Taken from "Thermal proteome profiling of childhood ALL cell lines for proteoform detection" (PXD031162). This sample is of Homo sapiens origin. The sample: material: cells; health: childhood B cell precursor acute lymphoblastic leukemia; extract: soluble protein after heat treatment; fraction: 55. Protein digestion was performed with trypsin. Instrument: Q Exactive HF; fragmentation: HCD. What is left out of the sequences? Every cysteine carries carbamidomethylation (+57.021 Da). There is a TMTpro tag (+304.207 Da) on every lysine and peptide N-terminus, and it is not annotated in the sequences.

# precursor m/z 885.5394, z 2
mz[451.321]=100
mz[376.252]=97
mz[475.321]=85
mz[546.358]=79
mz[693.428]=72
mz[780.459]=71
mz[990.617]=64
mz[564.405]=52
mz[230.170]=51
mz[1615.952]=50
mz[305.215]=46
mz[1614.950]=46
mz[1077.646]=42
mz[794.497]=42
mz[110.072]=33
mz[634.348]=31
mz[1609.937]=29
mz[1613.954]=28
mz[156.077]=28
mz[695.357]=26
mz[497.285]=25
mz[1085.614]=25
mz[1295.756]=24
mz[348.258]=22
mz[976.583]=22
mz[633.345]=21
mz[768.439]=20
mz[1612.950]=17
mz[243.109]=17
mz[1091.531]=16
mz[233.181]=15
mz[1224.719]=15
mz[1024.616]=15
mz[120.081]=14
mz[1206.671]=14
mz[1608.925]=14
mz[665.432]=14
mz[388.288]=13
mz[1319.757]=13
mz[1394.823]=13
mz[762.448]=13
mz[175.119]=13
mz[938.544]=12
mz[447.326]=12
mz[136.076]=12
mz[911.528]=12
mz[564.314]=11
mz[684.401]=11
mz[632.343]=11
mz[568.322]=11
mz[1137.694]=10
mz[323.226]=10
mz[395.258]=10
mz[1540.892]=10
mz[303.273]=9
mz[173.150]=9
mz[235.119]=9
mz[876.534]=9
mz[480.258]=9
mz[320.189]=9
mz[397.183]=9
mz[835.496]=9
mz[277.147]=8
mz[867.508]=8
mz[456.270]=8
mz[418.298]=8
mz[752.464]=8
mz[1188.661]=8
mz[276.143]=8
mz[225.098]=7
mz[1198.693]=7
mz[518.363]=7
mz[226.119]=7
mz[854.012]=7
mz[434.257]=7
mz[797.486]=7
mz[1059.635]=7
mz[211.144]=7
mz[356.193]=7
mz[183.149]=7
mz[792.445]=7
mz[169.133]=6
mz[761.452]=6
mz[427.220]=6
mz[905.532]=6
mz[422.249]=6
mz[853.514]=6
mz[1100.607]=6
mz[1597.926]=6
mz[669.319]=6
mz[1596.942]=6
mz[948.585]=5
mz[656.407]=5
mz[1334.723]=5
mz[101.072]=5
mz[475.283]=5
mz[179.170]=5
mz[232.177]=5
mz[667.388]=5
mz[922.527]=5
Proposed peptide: AVAFSPVTELK - 99%
Mods: only the fixed ones
Elemental formula: C70[13C]14H138N14[15N]4O22
Precursor mass error: +3.3 ppm
Share of listed intensity explained: 49%
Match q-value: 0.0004
Species: Homo sapiens
Neutral mass: 1769.064 Da
Order taken from the database: P6-V7, T8-E9
Marked peaks: {"120.081": "imm F", "305.215": "tag ion", "348.258": "a1", "376.252": "b1", "427.220": "int(PVTE)", "447.326": "a2", "451.321": "y1", "475.321": "b2", "518.363": "a3", "546.358": "b3", "564.405": "y2", "665.432": "a4", "693.428": "b4", "752.464": "a5", "762.448": "b5-H2O", "780.459": "b5", "794.497": "y4", "876.534": "prec-H2O^2", "948.585": "a7", "976.583": "b7", "990.617": "y6", "1188.661": "b9-H2O", "1206.671": "b9", "1224.719": "y8", "1295.756": "y9", "1319.757": "b10", "1394.823": "y10"}